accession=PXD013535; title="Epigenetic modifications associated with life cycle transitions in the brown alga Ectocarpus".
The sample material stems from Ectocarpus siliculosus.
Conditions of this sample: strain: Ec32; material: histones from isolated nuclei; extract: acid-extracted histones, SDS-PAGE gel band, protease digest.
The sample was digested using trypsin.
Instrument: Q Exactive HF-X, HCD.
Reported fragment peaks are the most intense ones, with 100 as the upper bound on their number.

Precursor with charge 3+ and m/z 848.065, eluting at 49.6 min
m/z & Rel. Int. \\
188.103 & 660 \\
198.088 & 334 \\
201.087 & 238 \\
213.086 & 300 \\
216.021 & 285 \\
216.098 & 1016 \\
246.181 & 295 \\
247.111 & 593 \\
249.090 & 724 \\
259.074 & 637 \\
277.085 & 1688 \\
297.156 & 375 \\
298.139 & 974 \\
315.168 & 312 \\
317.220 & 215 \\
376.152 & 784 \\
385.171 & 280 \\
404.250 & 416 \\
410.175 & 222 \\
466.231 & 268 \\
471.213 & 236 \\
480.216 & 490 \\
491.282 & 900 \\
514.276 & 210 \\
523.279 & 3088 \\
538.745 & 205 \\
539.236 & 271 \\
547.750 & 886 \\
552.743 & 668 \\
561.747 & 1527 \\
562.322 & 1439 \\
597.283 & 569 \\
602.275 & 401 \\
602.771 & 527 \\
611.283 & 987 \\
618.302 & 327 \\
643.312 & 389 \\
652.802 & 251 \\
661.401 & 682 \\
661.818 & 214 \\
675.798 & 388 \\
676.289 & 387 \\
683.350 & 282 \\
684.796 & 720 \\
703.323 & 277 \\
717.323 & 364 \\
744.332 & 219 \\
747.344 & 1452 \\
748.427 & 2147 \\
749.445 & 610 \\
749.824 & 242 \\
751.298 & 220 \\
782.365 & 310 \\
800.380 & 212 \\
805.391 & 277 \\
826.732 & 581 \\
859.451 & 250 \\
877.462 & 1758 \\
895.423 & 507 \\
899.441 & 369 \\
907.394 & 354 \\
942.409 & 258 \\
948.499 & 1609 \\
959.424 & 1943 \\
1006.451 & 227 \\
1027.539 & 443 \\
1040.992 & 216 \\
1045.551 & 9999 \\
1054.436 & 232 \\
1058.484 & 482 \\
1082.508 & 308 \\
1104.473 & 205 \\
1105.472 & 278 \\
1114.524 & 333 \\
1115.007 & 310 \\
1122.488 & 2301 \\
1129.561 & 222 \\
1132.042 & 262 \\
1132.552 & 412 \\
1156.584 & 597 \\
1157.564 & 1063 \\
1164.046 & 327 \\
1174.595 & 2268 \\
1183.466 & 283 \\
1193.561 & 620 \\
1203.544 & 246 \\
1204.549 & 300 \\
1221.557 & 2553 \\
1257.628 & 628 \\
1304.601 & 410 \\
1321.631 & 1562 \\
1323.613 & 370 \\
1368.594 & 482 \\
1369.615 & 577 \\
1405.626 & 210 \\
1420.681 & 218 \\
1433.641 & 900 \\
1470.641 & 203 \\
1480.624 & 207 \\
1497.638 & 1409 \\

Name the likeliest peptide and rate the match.
  NTVM(ox)REPDYVM(ox)EPAESVASSAVK (0.99)

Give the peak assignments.
246.18	y_2
317.22	y_3
404.25	y_4
491.28	y_5
562.32	y_6
877.46	y_9
948.50	y_10
1045.55	y_11
523.28	y_11^2
1174.60	y_12
1321.63	y_13
1040.99	y_19^2
1164.05	y_21^2
216.10	b_2
315.17	b_3
618.30	b_5
747.34	b_6
959.42	b_8
480.22	b_8^2
1122.49	b_9
561.75	b_9^2
1221.56	b_10
611.28	b_10^2
1368.59	b_11
684.80	b_11^2
1497.64	b_12
859.45	y_9-H2O
1027.54	y_11-H2O
514.28	y_11-H2O^2
1156.58	y_12-H2O
1157.56	y_12-NH3
1257.63	y_13-CH4SO
1304.60	y_13-NH3
652.80	y_13-NH3^2
1132.04	y_21-CH4SO^2
198.09	b_2-H2O
297.16	b_3-H2O
298.14	b_3-NH3
683.35	b_6-CH4SO
895.42	b_8-CH4SO
471.21	b_8-H2O^2
1058.48	b_9-CH4SO
1104.47	b_9-H2O
552.74	b_9-H2O^2
1203.54	b_10-H2O
602.28	b_10-H2O^2
602.77	b_10-NH3^2
675.80	b_11-H2O^2
676.29	b_11-NH3^2
1433.64	b_12-CH4SO
188.10	a_2
1193.56	a_10
826.73	p-CH4SO^3
201.09	int. AE
213.09	int. PD
247.11	int. VM(ox)
249.09	int. M(ox)E-CO
259.07	int. M(ox)E-H2O
277.09	int. M(ox)E
376.15	int. PDY
385.17	int. PAES
410.18	int. YVM(ox)
751.30	int. PDYVM(ox)E
1105.47	b_9-H2O isotope
1132.55	y_21-CH4SO^2 isotope
1204.55	b_10-H2O isotope

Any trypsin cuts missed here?
1, located after R5.

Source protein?
Pyruvate kinase (Esi_0349_0012, D7FYR2), residues 373 to 395.

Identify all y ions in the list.
y2, y3, y4, y5, y6, y9, y10, y11, y12, y13, y19 and y21.

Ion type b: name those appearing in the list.
b2, b3, b5, b6, b8, b9, b10, b11 and b12.